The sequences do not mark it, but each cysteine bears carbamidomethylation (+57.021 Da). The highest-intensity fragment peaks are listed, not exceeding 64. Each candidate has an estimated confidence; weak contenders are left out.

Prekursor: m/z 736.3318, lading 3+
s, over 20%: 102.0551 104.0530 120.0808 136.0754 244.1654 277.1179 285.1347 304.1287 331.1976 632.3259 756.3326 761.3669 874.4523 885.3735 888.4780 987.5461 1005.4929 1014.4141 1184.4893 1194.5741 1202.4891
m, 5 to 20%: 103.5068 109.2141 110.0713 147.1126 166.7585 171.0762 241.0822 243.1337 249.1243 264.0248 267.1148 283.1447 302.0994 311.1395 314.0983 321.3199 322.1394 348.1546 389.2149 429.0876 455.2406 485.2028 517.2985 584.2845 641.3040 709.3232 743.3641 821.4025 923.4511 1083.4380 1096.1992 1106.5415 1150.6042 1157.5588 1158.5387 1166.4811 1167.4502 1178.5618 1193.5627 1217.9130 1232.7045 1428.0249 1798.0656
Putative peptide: HFGLEGDEESTMLEDSVSPK, 0.99
Theoretical neutral mass: 2205.9736 Da
Precursor mass error: -0.0 ppm
Share of listed intensity explained: 65%
Backbone bonds with an ion: 16 of 19
Protein match: Talin-1 (TLN1, Q9Y490)
Position in protein: 408-427
Order not shown by the fragments: H1-F2, G3-L4, S16-V17
Ions assigned:
y1 147.1126
y2 244.1654
y3 331.1976
y5 517.2985
y6 632.3259
y7 761.3669
y8 874.4523
y9 1005.4929
y10 1106.5415
y11 1193.5627
b2 285.1347
b4 455.2406
b5 584.2845
b6 641.3040
b7 756.3326
b8 885.3735
b9 1014.4141
b11 1202.4891
y7-H2O 743.3641
b10-H2O 1083.4380
b11-H2O 1184.4893
LE internal 243.1337
EGD internal 302.0994
E immonium 102.0551
M immonium 104.0530
H immonium 110.0713
F immonium 120.0808

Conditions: The sample was obtained from Homo sapiens. Experimental condition: clinical group: histologically normal; time: adult; material: platelets; extract: basic reversed-phase peptide fractionation; method: basic reversed-phase fractionation, LTQ Orbitrap Velos; fraction: 22. Precursors were fragmented using HCD.